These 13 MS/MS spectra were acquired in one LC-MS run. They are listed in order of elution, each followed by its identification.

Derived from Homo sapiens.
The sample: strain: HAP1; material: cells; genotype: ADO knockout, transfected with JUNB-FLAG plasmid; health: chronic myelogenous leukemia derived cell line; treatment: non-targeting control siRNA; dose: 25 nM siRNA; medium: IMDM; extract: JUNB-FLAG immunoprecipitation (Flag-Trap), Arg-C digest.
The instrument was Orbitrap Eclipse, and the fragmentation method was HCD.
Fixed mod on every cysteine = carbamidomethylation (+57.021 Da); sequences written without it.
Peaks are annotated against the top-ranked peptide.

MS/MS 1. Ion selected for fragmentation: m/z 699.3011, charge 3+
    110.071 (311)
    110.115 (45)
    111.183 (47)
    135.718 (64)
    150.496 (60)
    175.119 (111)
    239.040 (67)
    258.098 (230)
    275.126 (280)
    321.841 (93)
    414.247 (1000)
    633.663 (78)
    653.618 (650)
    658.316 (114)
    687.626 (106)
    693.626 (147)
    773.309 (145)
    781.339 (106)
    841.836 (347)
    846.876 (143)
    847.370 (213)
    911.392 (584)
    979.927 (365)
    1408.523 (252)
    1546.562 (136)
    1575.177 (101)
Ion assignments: immonium H 110.071; y1 175.119; b2 275.126; y4 414.247; y16+++ 653.618; y6 658.316; p-NH3+++ 693.626; y13++ 781.339; b13++ 841.836; y14++ 846.876; y15++ 911.392; y16++ 979.927
Proposed peptide: HHEMPREYNEDEDPAAR
Assignment confidence: fairly high
Lower-ranked matches: -

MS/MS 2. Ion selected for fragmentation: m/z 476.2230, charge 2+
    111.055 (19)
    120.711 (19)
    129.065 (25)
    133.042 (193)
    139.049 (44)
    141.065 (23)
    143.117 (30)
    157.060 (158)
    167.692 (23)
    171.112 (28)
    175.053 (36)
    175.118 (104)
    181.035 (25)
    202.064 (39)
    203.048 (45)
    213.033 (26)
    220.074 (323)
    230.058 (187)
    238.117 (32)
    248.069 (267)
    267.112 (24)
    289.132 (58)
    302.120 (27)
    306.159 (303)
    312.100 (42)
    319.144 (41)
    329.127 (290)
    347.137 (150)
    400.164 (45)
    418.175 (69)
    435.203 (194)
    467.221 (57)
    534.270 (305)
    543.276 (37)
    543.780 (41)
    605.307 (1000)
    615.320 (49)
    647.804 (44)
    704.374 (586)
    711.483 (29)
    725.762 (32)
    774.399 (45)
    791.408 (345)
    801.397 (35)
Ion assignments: a1 133.042; internal-VA-CO 143.117; internal-VA 171.112; y1 175.118; a2 220.074; b2-H2O 230.058; b2 248.069; y2-NH3 289.132; y2 306.159; a3 319.144; b3-H2O 329.127; b3 347.137; b4-H2O 400.164; b4 418.175; y3 435.203; p-H2O++ 467.221; y4 534.270; y5 605.307; y6 704.374; y7 791.408
Proposed peptide: CSVAVEMR
Assignment confidence: high
Lower-ranked matches: -

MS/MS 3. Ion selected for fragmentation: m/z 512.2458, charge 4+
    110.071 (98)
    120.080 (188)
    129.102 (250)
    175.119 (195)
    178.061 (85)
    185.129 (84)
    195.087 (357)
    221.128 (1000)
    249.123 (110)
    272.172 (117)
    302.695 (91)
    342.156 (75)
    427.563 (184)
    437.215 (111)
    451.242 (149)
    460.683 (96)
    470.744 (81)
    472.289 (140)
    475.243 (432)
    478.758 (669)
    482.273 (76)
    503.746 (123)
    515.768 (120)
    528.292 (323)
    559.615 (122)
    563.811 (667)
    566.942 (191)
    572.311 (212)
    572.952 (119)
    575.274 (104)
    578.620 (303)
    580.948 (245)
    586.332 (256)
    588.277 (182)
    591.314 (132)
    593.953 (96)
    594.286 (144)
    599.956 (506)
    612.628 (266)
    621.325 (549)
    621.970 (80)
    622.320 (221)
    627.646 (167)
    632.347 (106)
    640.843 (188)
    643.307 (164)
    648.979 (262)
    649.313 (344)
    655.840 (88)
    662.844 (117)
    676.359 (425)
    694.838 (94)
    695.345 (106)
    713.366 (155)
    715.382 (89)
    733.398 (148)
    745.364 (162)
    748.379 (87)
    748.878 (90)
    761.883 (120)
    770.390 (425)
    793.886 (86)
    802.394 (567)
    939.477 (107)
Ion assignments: immonium H 110.071; immonium F 120.080; y1 175.119; internal-GH 195.087; a2 221.128; b2 249.123; internal-FGH 342.156; b8++ 460.683; y3 475.243; y7++ 478.758; internal-PRID 482.273; y8++ 528.292; y9++ 563.811; y14+++ 580.948; y15+++ 599.956; y10++ 621.325; y16+++ 648.979; y16+++ iso1 649.313; y11-CH4SO++ 662.844; y11++ 694.838; y11++ iso1 695.345; y12-CH4SO++ 713.366; y12++ 745.364; y13-CH4SO++ 770.390; y13++ 802.394; y7-NH3 939.477
Proposed peptide: TFGHNTM(ox)DAVPRIDHYR
Assignment confidence: high
Lower-ranked matches: -

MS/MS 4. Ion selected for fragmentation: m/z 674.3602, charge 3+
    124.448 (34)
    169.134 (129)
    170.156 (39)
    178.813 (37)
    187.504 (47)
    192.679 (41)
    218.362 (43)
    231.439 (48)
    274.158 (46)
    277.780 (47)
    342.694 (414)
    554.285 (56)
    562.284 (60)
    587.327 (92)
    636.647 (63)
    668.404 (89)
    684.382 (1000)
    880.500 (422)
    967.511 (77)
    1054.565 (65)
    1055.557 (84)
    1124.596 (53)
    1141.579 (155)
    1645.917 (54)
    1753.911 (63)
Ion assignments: y6++ 342.694; b11-H2O++ 562.284; y5 587.327; b6 668.404; y6 684.382; y8 880.500; b9 967.511; y10 1054.565; b11 1141.579
Proposed peptide: LPSKELPDSSSPVPANNIR
Assignment confidence: fairly high
Lower-ranked matches: -

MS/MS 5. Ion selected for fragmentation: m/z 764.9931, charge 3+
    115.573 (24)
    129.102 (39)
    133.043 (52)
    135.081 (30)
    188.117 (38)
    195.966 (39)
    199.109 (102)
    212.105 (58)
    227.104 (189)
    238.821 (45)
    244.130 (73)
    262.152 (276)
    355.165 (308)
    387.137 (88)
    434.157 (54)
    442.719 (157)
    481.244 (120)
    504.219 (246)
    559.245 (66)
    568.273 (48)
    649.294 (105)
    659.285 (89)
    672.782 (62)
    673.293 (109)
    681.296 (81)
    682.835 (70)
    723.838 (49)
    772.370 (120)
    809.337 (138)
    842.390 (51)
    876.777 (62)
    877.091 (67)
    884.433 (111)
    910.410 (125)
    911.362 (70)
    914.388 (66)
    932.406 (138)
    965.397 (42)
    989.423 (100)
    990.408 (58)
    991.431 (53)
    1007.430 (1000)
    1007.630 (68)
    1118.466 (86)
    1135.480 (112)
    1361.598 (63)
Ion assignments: immonium C(cam) 133.043; internal-PT 199.109; b2 212.105; internal-PE 227.104; y2 262.152; internal-PEQ 355.165; internal-CPE 387.137; internal-CLC 434.157; b5-H2O 481.244; y9++ 504.219; y10-H2O++ 559.245; y6 649.294; b6 659.285; y12-NH3++ 672.782; y12++ 681.296; b7 772.370; y14-NH3++ 809.337; b8-H2O 914.388; b8 932.406; y9-H2O 989.423; y9-NH3 990.408; y9 1007.430; y10-NH3 1118.466; y10 1135.480; y12 1361.598
Proposed peptide: NPSTVCLCPEQPTCSNADSR
Assignment confidence: fairly high
Lower-ranked matches: -

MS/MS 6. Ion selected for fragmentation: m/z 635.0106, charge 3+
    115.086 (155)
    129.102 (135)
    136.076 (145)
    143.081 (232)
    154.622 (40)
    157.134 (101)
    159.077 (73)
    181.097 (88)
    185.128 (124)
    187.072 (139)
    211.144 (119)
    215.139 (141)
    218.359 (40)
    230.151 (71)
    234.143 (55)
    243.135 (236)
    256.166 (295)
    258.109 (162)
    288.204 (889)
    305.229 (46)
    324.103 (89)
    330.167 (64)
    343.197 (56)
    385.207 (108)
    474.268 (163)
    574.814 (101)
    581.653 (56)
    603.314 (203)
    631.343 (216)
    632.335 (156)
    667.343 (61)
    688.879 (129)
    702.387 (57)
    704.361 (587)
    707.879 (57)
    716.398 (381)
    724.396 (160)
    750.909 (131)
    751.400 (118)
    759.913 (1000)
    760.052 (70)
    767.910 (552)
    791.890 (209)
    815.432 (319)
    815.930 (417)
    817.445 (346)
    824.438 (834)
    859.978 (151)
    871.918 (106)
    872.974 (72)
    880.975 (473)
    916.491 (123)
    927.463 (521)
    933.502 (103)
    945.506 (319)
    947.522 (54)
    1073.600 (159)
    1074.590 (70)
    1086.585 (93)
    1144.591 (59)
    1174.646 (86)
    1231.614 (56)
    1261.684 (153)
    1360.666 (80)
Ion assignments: a2 115.086; b2 143.081; internal-AL-CO 157.134; internal-AD-CO 159.077; internal-AL 185.128; internal-AD 187.072; internal-LT 215.139; internal-TK 230.151; internal-LE 243.135; b3 256.166; y2 288.204; internal-LES 330.167; internal-QLT 343.197; b4 385.207; y4 474.268; y5 603.314; y11++ 631.343; y6 704.361; y13-NH3++ 707.879; y13++ 716.398; b15++ 750.909; y14-NH3++ 751.400; y14++ 759.913; y15-H2O++ 815.432; y15-NH3++ 815.930; y7 817.445; y15++ 824.438; y16++ 880.975; y17++ 916.491; y8 945.506; y9 1073.600; b11 1086.585; y10 1174.646; y11 1261.684
Proposed peptide: AALESGISTKQLTEADLR
Assignment confidence: high
Lower-ranked matches: -

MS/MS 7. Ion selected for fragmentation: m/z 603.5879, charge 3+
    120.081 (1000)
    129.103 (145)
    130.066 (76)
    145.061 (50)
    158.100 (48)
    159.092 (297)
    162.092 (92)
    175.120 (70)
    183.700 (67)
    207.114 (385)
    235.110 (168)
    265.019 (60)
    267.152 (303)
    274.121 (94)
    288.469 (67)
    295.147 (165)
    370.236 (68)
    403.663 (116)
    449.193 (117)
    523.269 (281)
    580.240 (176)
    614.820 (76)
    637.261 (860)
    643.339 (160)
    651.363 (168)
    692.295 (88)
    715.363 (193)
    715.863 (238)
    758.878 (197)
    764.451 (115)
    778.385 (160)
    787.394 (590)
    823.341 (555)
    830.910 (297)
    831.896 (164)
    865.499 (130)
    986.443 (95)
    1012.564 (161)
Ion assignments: immonium F 120.081; immonium W 159.092; y1 175.120; a2 267.152; b2 295.147; y6-NH3++ 403.663; y3 449.193; y4 580.240; y5 637.261; y11++ 692.295; y6 823.341
Proposed peptide: FFMKGNCTWGMNCR
Assignment confidence: high
Lower-ranked matches: -

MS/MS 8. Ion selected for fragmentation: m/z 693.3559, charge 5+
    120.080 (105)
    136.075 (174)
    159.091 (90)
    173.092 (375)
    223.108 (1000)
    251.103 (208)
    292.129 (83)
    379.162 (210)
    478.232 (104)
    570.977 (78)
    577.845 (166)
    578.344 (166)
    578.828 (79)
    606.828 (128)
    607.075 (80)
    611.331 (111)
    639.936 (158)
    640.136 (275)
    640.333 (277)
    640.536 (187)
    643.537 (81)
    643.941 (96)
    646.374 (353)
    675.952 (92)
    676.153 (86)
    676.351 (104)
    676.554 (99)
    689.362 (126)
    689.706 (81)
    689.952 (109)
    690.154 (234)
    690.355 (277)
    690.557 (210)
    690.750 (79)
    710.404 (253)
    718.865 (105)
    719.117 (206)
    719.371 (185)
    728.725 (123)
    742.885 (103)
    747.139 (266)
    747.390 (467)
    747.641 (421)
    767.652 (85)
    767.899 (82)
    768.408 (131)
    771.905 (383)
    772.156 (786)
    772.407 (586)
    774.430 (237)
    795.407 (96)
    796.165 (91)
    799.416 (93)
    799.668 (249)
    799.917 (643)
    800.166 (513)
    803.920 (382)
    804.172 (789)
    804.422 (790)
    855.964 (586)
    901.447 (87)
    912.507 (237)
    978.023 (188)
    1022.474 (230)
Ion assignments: immonium Y 136.075; immonium W 159.091; a2 223.108; b2 251.103; b3 379.162; b4 478.232; y13+++ 570.977; y9++ 577.845; y9++ iso1 578.344; y10++ 646.374; y26^5 675.952; y26^5 iso1 676.153; y26^5 iso2 676.351; y26^5 iso3 676.554; p-NH3^5 689.952; p-NH3^5 iso1 690.154; p-NH3^5 iso2 690.355; p-NH3^5 iso3 690.557; y11++ 710.404; y17+++ 728.725; y12++ 774.430; y13++ 855.964; y14++ 912.507; y15++ 978.023; b8 1022.474
Proposed peptide: SYQVICRDEKTQMIYQQHQSWLRPVLR
Assignment confidence: fairly high
Lower-ranked matches: -

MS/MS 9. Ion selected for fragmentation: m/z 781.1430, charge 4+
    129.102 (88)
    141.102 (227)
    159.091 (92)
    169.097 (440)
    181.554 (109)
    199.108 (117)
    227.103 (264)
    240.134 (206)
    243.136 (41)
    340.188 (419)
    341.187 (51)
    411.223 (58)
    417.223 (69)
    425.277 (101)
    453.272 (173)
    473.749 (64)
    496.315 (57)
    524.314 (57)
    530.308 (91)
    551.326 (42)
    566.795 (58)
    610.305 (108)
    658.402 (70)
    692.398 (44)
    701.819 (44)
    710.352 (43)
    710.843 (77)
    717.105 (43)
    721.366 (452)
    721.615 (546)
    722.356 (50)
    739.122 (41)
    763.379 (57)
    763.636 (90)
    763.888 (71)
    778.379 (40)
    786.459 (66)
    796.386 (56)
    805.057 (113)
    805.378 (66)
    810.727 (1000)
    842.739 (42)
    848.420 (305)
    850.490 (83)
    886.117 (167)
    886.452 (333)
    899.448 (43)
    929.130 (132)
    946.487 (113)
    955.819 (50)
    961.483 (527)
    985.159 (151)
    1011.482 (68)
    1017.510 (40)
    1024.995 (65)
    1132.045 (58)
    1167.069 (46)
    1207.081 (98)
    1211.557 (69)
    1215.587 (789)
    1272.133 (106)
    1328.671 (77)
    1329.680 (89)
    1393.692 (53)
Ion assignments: a2 141.102; immonium W 159.091; b2 169.097; internal-PE-CO 199.108; internal-PE 227.103; b3 240.134; internal-EL 243.136; internal-PEL 340.188; internal-APEL 411.223; y3 417.223; internal-PELL 453.272; y7++ 473.749; y4 530.308; y8++ 566.795; y9++ 610.305; y5 658.402; b7 692.398; y11++ 710.352; y25++++ 721.366; y25++++ iso1 721.615; y26++++ 739.122; y20+++ 778.379; y6 786.459; y21+++ 810.727; y22+++ 848.420; y23+++ 886.117; y23+++ iso1 886.452; y24+++ 929.130; y7 946.487; y25+++ 961.483; y26+++ 985.159; y27+++ 1017.510; y17++ 1024.995; y20++ 1167.069; y21-NH3++ 1207.081; y21++ 1215.587; y22++ 1272.133; y23++ 1328.671
Proposed peptide: APAPELLPANVAGRETDAESWCQKLNQR
Assignment confidence: high
Lower-ranked matches: -

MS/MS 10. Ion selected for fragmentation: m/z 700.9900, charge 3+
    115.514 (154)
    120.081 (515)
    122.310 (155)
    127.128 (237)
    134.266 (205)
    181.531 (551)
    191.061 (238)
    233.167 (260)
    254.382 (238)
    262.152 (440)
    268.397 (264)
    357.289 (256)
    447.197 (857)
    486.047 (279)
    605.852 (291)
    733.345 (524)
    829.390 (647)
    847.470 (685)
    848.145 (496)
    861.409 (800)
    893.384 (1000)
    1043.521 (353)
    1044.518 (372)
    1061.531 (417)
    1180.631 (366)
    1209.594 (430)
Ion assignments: immonium F 120.081; y2 262.152; y8++ 447.197; b5 733.345; y8-CH4SO 829.390; b6 861.409; y8 893.384; b8-H2O 1043.521; b8-NH3 1044.518; b8 1061.531
Proposed peptide: RWNFEQISFPNM(ox)ASDSR
Assignment confidence: fairly high
Lower-ranked matches: -

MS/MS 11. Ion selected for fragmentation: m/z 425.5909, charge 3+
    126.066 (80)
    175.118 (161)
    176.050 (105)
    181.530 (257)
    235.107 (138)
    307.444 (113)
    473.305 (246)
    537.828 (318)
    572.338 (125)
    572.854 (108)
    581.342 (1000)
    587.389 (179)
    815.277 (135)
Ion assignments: y1 175.118; y8++ 473.305; y9++ 537.828; y10-H2O++ 572.338; y10++ 581.342
Proposed peptide: LSELRLLFGAR
Assignment confidence: fairly high
Lower-ranked matches: -

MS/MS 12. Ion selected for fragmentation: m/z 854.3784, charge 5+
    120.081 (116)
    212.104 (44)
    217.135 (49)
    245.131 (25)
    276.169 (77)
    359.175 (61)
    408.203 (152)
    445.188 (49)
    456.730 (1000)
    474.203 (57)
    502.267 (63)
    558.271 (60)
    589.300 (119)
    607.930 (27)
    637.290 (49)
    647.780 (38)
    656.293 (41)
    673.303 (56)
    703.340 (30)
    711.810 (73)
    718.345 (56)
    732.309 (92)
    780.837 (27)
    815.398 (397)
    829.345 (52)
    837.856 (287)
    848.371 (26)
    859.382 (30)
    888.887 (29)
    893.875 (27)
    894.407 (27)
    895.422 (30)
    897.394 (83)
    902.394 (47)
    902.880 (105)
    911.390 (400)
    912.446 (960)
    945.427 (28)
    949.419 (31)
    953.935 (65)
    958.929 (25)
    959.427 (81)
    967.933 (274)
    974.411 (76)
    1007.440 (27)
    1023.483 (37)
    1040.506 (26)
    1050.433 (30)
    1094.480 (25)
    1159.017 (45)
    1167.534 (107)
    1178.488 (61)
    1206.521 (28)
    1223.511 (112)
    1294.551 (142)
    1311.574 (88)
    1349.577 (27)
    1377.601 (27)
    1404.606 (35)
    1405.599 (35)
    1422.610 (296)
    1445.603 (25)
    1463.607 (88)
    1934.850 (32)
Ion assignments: immonium F 120.081; internal-PN 212.104; internal-PF-CO 217.135; internal-PF 245.131; y2 276.169; internal-PNF 359.175; y7++ 408.203; b4 445.188; y8++ 456.730; internal-DPNF 474.203; y4 502.267; b5 558.271; y5 589.300; b15+++ 607.930; internal-PPESPE 637.290; b6 673.303; y6 718.345; b12++ 732.309; b13++ 780.837; y7 815.398; b14-NH3++ 829.345; b14++ 837.856; b7 859.382; y8-NH3 895.422; b15-H2O++ 902.394; b15-NH3++ 902.880; b15++ 911.390; y8 912.446; b16-H2O++ 958.929; b16-NH3++ 959.427; b16++ 967.933; b8 974.411; y9-NH3 1023.483; y9 1040.506; y22-NH3++ 1159.017; y22++ 1167.534; b12-H2O 1445.603; b12 1463.607; b16 1934.850
Proposed peptide: GSYHLDWDKMDDPNFIPFGGDTKSGCSEAQPPESPETR
Assignment confidence: fairly high
Lower-ranked matches: -

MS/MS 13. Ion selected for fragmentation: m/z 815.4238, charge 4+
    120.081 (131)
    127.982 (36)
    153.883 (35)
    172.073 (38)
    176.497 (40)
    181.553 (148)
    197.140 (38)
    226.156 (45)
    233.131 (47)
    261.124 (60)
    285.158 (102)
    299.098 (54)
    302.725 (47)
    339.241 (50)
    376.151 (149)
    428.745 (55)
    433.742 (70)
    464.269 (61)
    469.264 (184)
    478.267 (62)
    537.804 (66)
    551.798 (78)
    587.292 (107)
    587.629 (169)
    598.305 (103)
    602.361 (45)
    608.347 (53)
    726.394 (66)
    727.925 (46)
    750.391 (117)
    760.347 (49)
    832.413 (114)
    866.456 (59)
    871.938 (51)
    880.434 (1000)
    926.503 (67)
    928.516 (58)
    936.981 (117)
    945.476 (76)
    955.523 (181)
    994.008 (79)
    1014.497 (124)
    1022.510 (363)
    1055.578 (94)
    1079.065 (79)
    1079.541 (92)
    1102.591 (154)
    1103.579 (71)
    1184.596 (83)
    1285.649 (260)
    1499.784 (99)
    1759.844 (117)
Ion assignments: immonium F 120.081; internal-GN 172.073; internal-PK 226.156; internal-PY-CO 233.131; internal-PY 261.124; internal-LGN 285.158; b3 339.241; internal-PYD 376.151; b8-H2O++ 433.742; y3 469.264; b9++ 478.267; b10++ 551.798; y14+++ 587.292; y14+++ iso1 587.629; y4 598.305; b6-H2O 602.361; b11++ 608.347; y5 726.394; y14++ 880.434; y7 926.503; y15++ 936.981; b9 955.523; y16++ 994.008; y17++ 1022.510; y18++ 1079.065; b10 1102.591; y9 1184.596; y10 1285.649; y14 1759.844
Proposed peptide: LPKSPPYTAFLGNLPYDVTEESIKEFFR
Assignment confidence: fairly high
Lower-ranked matches: -